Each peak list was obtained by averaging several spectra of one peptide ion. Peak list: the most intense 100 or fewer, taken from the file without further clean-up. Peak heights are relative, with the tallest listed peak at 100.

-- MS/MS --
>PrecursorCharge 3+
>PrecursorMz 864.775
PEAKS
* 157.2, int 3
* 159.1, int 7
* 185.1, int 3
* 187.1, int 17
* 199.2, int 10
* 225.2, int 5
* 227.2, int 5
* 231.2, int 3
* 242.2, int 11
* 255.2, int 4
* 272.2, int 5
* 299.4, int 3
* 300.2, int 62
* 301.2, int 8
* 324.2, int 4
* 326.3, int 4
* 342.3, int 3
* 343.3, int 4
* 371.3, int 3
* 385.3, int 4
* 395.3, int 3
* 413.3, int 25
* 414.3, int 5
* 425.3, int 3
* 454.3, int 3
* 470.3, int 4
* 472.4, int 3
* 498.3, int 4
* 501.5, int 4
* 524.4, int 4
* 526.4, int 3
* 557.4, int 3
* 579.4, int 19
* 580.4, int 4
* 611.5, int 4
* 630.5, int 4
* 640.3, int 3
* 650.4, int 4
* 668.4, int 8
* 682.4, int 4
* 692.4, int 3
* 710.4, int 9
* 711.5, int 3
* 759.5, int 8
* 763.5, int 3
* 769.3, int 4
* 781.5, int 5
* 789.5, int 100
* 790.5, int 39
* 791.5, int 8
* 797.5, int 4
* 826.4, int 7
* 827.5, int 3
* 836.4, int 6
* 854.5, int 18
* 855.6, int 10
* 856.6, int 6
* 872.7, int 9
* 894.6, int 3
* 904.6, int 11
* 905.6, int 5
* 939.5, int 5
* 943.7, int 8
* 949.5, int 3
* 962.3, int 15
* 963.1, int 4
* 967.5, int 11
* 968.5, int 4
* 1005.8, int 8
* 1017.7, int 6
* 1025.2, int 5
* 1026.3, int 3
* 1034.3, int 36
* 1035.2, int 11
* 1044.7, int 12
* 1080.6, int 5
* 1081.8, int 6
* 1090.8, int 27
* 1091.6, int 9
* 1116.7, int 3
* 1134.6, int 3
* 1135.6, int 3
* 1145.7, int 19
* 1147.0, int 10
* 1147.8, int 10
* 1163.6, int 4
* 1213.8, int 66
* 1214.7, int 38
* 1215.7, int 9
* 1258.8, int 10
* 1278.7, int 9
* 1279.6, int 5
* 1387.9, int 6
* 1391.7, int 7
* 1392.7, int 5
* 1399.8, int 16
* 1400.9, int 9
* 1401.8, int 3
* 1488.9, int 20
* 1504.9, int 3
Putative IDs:
1) DAIIIGSPDSSHWPVIDPLPSYGR	secure
Mods: none; Matched intensity: 57%; Backbone bonds with an ion: 14 of 23
Peak labels: 157.2 = y1-18, 187.1 = b2, 272.2 = a3, 300.2 = b3, 385.3 = a4, 413.3 = b4, 414.3 = b4 iso1, 526.4 = b5, 579.4 = y5, 580.4 = y5 iso1, 692.4 = y6, 789.5 = y7, 790.5 = y7 iso1, 854.5 = a9, 904.6 = y8, 905.6 = y8 iso1, 962.3 = y17^2, 1005.8 = y18^2, 1017.7 = y9, 1034.3 = y19^2, 1090.8 = y20^2 or b21-18^2, 1116.7 = y10, 1147.0 = y21^2, 1213.8 = y11, 1214.7 = y11 iso1, 1399.8 = y12, 1400.9 = y12 iso1

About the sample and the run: Species sampled: Zea mays. Precursors were fragmented using HCD. MS2 resolution: low (0.5 m/z tolerance).